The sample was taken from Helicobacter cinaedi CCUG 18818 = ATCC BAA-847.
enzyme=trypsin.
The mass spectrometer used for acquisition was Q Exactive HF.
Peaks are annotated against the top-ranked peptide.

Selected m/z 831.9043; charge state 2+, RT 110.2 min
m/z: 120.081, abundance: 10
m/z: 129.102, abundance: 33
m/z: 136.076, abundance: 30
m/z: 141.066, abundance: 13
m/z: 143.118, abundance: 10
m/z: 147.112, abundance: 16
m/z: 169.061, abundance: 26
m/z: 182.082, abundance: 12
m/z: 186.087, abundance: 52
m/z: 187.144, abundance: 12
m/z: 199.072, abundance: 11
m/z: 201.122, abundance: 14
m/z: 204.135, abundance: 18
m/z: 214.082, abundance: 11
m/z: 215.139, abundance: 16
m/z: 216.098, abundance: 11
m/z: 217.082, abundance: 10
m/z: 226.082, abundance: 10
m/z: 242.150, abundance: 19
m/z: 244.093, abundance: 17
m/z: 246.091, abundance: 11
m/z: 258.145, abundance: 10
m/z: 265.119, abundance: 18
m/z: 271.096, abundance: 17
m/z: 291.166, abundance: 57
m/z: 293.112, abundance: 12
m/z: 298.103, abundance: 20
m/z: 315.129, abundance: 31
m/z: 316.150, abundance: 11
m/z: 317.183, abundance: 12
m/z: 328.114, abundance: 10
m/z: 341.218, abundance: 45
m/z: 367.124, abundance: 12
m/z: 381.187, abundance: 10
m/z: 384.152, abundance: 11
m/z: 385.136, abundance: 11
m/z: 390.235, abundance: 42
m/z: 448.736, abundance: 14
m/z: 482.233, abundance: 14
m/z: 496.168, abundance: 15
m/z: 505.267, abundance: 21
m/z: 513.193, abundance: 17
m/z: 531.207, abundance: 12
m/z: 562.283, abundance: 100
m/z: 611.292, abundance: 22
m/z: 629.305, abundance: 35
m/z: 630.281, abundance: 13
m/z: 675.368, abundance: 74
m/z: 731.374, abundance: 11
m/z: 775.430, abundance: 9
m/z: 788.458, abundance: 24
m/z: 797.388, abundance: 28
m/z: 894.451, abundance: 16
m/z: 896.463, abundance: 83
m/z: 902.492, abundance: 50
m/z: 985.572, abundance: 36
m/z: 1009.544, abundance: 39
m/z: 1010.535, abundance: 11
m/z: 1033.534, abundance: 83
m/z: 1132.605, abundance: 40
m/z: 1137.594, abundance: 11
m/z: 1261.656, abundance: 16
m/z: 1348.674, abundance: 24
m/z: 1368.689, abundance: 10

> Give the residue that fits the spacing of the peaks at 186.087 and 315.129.
With a residue mass of 129.043, glutamate (E) matches the gap of 129.042.

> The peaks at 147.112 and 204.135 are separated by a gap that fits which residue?
gap=57.023; residue=glycine (G); residue mass=57.021

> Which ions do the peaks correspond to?
m/z 129.102: y1-H2O
m/z 147.112: y1
m/z 169.061: b2-NH3
m/z 186.087: b2
m/z 199.072: internal ES-H2O
m/z 204.135: y2
m/z 216.098: internal NE-CO
m/z 217.082: internal ES
m/z 226.082: internal NE-H2O
m/z 244.093: internal NE
m/z 246.091: internal MN
m/z 291.166: y3
m/z 298.103: b3-NH3
m/z 315.129: b3
m/z 316.150: internal SEV
m/z 341.218: internal NII
m/z 384.152: b4-H2O
m/z 385.136: b4-NH3
m/z 390.235: y4
m/z 505.267: y5
m/z 513.193: b5-H2O
m/z 531.207: b5
m/z 562.283: y6
m/z 630.281: b6
m/z 675.368: y7
m/z 788.458: y8
m/z 902.492: y9
m/z 1033.534: y10
m/z 1132.605: y11
m/z 1261.656: y12
m/z 1348.674: y13

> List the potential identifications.
ANESEVMNIIGDVSGK, 0.99